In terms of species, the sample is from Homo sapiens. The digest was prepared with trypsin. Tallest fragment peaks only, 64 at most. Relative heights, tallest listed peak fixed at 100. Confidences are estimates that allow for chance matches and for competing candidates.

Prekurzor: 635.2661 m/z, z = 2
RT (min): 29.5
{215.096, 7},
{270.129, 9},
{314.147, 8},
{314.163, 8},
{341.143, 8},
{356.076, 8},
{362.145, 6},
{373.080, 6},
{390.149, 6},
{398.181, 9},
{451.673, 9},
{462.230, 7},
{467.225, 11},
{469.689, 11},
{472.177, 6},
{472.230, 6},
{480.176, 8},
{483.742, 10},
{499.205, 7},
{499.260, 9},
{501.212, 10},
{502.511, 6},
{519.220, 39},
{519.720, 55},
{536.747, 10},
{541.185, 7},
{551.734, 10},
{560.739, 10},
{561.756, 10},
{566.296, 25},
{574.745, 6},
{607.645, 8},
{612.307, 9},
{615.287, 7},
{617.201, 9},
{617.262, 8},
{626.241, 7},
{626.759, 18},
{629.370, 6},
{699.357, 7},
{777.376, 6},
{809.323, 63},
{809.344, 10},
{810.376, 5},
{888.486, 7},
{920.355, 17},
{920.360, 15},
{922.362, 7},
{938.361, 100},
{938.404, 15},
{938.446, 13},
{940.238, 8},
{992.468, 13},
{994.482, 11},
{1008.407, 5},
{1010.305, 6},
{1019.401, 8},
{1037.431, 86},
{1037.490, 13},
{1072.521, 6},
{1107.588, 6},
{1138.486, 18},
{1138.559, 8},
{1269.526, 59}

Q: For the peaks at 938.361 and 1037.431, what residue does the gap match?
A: The gap amounts to 99.070; the matching residue is valine (V) at residue mass 99.068.

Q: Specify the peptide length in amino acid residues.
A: Its length is 9 residues.

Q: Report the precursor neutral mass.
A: 1268.518 Da, from (m/z − 1.00728) × 2.

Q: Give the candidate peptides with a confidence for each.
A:
- MTVEY[+79.9663]VYER (prob. 99%)

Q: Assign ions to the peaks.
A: 314.15 b3-H2O, 373.08 internal EY[+79.9663], 467.23 y3, 469.69 y6^2, 519.22 y7^2, 560.74 y8-H2O^2, 566.30 y4, 626.76 p-NH3^2, 809.32 y5, 920.36 y6-H2O, 938.36 y6, 1037.43 y7, 1138.49 y8, 1269.53 p

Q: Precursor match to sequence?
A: Since the calculated m/z is 635.2647, the error works out to +2.2 ppm.